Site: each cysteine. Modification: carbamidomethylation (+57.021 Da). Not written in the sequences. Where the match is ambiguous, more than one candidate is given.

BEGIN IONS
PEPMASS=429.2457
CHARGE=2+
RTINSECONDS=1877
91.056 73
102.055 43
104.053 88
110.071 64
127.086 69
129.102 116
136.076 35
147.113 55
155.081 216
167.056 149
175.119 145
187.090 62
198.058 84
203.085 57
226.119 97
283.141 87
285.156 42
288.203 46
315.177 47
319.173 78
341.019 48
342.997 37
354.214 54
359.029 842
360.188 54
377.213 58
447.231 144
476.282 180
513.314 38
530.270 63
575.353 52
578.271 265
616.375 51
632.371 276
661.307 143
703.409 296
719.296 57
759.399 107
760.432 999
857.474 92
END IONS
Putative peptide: PGAGVVTTR
P(correct): 0.99
Also possible: none close
Monoisotopic mass: 856.4767 Da | Precursor mass error: +0.2 ppm | Matched intensity: 47% | Backbone bonds with an ion: 7 of 8 | Residues whose order the peaks leave open: none
Peak labels:
  127.086 a2
  155.081 b2
  175.119 y1
  226.119 b3
  283.141 b4
  285.156 internal-GAGV
  360.188 y3-NH3
  377.213 y3
  476.282 y4
  575.353 y5
  632.371 y6
  703.409 y7
  760.432 y8

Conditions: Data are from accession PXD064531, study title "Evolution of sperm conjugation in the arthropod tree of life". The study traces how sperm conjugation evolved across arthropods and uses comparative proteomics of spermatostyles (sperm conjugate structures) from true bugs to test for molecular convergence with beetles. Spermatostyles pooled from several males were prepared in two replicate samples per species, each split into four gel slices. Recorded for this sample: organism: Cuerna striata; material: spermatostyles (pooled from several males); extract: SDS-PAGE gel slice, in-gel tryptic digest; fraction: gel slice 4. Peptides were generated by digestion with trypsin. Instrument = Orbitrap Fusion Lumos.